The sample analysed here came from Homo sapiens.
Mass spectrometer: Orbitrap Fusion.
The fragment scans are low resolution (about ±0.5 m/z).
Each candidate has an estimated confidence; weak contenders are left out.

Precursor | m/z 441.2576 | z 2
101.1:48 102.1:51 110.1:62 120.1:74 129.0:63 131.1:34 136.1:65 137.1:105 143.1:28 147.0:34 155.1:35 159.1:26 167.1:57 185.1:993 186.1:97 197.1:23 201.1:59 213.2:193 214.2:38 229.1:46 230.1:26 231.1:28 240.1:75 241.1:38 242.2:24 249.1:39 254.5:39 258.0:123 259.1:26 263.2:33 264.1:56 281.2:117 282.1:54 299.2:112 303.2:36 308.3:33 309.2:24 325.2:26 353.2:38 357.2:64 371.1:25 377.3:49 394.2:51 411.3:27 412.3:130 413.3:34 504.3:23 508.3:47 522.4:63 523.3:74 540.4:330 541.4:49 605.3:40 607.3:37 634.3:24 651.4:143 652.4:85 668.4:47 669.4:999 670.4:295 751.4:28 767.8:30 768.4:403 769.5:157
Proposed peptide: IVEQINR[+10.0083]
Assignment confidence: 99%
Modified residues: a heavy SILAC label on R7
Calculated mass: 880.5006 Da
Matched intensity: 67%
Bond coverage: 6 of 6
Protein: Fermitin family homolog 3 (FERMT3, Q86UX7)
Location: 49-55
Organism: Homo sapiens
Observed mass: 880.501 Da
Order taken from the database: none
Interpreted peaks: y1-H2O at 167.1, y1 at 185.1, b2 at 213.2, y2-H2O at 281.2, y2 at 299.2, y3-H2O at 394.2, y3 at 412.3, y3 isotope at 413.3, y4-H2O at 522.4, y4-NH3 at 523.3, y4 at 540.4, y4 isotope at 541.4, y5-H2O at 651.4, y5 at 669.4, y5 isotope at 670.4, y6-NH3 at 751.4, y6 at 768.4, y6 isotope at 769.5